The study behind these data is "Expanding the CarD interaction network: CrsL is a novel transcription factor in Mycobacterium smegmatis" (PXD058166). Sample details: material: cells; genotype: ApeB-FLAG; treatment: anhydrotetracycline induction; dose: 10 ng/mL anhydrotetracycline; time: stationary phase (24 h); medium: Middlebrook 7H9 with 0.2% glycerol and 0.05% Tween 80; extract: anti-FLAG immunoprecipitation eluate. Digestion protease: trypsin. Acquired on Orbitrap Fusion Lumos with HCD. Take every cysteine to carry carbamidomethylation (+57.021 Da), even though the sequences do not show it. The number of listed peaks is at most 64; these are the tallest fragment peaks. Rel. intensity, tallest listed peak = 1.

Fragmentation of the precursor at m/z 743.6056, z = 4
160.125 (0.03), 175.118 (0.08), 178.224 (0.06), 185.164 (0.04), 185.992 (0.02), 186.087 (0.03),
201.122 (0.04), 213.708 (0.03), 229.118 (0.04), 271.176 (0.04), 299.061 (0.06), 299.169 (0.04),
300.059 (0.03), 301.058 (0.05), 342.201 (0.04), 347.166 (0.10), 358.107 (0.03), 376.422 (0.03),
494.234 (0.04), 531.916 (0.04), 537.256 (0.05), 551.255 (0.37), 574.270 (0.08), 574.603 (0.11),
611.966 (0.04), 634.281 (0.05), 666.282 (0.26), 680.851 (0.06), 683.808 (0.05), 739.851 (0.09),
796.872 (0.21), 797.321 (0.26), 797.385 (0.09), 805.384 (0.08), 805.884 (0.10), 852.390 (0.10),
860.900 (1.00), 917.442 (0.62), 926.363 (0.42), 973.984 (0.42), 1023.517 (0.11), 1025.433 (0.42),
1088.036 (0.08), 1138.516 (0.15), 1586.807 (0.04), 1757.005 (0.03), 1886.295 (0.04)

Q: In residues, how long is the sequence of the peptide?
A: 28 amino acid residues.

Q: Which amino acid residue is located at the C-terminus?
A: R, arginine.

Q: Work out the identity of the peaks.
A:
y1 +R: 175.118
y3 +GD: 347.166
y4 +F: 494.234
y5 +G: 551.255
y6 +D: 666.282
y7 +M: 797.321
y8 +E: 926.363
y9 +V: 1025.433
y10 +L: 1138.516
b3 +GAG: 186.087
b4 +L: 299.169
b15 2+: 739.851
b16 2+ +N: 796.872
b17 2+ +Q: 860.900
b17 3+: 574.270
b18 2+ +L: 917.442
b18 3+: 611.966
b19 2+ +L: 973.984
b20 2+ +V: 1023.517
b21 2+ +E: 1088.036
b17-NH3 2+: 852.390
a4: 271.176
int VE-CO: 201.122
int VE: 229.118
int LVE: 342.201
b17 3+ iso1: 574.603

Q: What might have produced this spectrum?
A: GAGLGGGHDEREQTLNQLLVEMDGFGDR [confident, 99%]

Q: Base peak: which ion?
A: At m/z 860.900: b17 2+, corresponding to the first 17 residues (GAGLGGGHDEREQTLNQ), charge 2+.

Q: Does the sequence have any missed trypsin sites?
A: Missed after R11; count 1.

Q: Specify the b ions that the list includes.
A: b3, b4, b15, b16, b17, b18, b19, b20 and b21.

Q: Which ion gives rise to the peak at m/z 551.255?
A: The annotation at m/z 551.255 is y5, which stands for the last 5 residues (GFGDR), charge 1+.